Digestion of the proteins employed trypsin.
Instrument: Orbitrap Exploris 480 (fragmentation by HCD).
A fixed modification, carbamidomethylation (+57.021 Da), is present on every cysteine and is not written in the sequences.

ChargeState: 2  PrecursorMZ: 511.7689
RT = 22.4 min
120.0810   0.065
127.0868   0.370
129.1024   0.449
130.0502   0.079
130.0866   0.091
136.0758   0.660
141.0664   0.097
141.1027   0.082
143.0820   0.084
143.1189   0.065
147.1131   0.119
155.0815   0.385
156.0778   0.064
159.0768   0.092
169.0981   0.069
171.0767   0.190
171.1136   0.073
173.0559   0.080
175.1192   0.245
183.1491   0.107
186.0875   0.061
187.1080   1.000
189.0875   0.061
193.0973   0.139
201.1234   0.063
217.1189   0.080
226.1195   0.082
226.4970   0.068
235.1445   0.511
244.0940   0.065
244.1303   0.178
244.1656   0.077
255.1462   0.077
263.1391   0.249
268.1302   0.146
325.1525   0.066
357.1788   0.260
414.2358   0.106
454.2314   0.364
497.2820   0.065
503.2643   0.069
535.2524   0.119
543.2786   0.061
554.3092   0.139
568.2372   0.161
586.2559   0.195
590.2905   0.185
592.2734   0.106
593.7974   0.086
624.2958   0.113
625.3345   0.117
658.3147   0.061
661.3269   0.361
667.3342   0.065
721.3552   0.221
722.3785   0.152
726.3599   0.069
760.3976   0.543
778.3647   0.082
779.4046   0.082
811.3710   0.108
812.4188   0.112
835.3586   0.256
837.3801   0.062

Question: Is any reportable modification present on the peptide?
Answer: None.

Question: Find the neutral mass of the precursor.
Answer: Neutral mass = 2 × (m/z − 1.00728) = 1021.523 Da.

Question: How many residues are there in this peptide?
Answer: Residue count: 10.

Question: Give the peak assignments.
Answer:
175.1192  y(1) +R
590.2905  y(6)
661.3269  y(7) +A
760.3976  y(8) +V
263.1391  b(2) +YV
255.1462  y(2)-NH3
235.1445  a(2)
136.0758  imm. Y

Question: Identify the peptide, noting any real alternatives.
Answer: YVVASSSGPR [secure]

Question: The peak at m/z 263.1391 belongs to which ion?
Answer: Peak m/z 263.1391 -> b(2): the first 2 residues (YV), charge 1+.